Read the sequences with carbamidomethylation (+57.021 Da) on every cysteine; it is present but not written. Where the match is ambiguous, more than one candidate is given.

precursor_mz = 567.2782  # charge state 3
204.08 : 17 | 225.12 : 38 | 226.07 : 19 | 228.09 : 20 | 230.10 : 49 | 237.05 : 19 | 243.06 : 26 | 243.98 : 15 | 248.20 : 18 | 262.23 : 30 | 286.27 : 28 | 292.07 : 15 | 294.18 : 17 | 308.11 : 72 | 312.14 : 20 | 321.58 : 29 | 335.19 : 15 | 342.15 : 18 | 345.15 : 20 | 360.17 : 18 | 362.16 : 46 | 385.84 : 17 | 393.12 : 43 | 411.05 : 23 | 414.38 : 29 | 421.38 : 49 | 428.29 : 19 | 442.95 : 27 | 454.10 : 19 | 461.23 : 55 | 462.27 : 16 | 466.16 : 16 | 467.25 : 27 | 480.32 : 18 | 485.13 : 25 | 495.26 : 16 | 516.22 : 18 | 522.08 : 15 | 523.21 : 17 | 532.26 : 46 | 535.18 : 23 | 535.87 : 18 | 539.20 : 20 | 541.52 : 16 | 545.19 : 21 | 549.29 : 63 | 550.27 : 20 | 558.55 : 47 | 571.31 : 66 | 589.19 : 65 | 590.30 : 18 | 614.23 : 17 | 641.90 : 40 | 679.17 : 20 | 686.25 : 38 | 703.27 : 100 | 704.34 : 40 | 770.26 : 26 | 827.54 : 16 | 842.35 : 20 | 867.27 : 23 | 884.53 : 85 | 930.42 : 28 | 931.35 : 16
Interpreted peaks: y2 = 248.20; y3 = 362.16; y4 = 461.23; y5 = 532.26; y6 = 589.19; y7 = 703.27; y10 = 930.42; b2 = 225.12; b3 = 312.14; b4 = 411.05; b5 = 571.31; b5 2+ = 286.27; b6 2+ = 321.58; b7 = 770.26; b7 2+ = 385.84; b8 2+ = 414.38; b9 2+ = 442.95; y3-NH3 = 345.15; b4-H2O = 393.12; y4 isotope = 462.27; y6 isotope = 590.30; y7 isotope = 704.34; y10 isotope = 931.35
Call: SHSVCAQGGINGAVNTK
Confidence: 99%
Monoisotopic mass: 1698.8108 Da; Error: +1.2 ppm; Explained intensity: 43%; Taxon: Bacillus subtilis; Observed mass: 1698.813 Da

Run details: organism=Bacillus subtilis subsp. subtilis NCIB 3610 = ATCC 6051 = DSM 10. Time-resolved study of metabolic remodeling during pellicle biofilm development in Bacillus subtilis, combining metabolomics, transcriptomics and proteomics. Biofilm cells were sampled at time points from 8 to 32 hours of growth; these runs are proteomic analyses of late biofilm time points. Conditions of this sample: strain: NCIB 3610; material: pellicle biofilm cells; time: 28 h. Protease: trypsin. Precursor fragmentation: HCD. Fragment m/z values are accurate only to about 0.5.